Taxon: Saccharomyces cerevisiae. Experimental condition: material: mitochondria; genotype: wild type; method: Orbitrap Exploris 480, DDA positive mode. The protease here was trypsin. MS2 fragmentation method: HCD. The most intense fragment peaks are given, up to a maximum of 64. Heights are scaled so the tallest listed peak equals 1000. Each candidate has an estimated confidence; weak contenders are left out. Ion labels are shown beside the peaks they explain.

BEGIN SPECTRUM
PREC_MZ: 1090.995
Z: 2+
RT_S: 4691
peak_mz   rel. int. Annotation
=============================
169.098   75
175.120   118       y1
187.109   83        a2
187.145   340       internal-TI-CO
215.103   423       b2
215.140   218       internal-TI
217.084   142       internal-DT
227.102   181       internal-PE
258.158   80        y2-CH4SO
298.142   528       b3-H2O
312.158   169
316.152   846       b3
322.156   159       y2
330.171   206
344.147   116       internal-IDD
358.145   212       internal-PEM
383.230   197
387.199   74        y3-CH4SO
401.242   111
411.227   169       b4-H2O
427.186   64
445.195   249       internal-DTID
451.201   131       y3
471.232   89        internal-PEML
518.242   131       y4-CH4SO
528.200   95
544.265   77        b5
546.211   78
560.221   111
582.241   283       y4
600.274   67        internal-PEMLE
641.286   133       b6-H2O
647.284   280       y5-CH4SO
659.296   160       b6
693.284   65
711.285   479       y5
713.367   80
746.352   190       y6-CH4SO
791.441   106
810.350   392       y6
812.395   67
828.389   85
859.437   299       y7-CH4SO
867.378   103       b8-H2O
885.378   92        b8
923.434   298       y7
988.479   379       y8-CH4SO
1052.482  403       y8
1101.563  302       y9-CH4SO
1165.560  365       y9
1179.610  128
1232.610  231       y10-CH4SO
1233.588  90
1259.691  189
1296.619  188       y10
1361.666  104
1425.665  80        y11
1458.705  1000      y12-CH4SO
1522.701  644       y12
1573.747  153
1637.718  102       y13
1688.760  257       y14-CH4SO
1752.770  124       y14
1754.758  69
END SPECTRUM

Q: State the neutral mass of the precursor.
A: It comes to 2179.975 Da, via (m/z − 1.00728) × 2.

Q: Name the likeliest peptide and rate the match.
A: VDTIDDPEMLELVEMEM(ox)R
Assignment confidence: 99%
Close rivals: none in contention

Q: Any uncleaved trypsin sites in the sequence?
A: There are none.

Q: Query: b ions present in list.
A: b2, b3, b5, b6 and b8.

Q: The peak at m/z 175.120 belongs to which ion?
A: The annotation at m/z 175.120 is y1, which stands for the last residue (R), charge 1+.

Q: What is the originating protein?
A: Elongation factor Tu, mitochondrial (TUF1, P02992), residues 174 to 191.